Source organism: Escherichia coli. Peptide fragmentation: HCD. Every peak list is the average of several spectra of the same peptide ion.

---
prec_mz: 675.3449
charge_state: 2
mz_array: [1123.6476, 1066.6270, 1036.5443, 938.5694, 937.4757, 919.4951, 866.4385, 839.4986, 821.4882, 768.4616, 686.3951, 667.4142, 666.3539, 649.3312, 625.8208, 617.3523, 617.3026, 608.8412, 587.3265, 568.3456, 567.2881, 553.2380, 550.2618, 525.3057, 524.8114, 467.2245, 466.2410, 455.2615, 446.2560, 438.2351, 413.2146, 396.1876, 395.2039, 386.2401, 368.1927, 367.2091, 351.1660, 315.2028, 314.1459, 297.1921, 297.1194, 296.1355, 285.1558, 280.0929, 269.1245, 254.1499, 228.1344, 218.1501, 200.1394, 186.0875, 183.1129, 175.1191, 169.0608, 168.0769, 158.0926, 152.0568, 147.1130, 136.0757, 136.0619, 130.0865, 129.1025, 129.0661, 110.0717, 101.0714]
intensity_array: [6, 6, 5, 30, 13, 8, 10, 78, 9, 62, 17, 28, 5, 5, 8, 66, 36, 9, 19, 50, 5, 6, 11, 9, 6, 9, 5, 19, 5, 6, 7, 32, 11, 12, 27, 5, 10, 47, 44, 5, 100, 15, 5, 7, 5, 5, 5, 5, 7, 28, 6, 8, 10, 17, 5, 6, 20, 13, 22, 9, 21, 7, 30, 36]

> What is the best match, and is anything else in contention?
QGQVATVLS(+79.97)APAK
Match confidence: 0.99

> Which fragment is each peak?
297.1194 [b3-17] | 839.4986 [y9-98] | 768.4616 [y8-98] | 568.3456 [y6-98] | 315.2028 [y3] | 314.1459 [b3] | 101.0714 [a1] | 396.1876 [b4-17] | 938.5694 [y10-98] | 667.4142 [y7-98] | 186.0875 [b2] | 129.1025 [y1-18] | 147.1130 [y1] | 455.2615 [y5-98] | 168.0769 [b2-18] | 296.1355 [b3-18] | 937.4757 [y9] | 386.2401 [y4] | 395.2039 [b4-18] | 866.4385 [y8] | 169.0608 [b2-17] | 130.0865 [y1-17] | 467.2245 [b5-17] | 200.1394 [y2-18] | 413.2146 [b4] | 1123.6476 [y12-98] | 1066.6270 [y11-98] | 553.2380 [y5] | 297.1921 [y3-18] | 228.1344 [internal QV] | 567.2881 [b6-18] | 1036.5443 [y10] | 218.1501 [y2] | 285.1558 [internal GQV] | 466.2410 [b5-18] | 158.0926 [a2]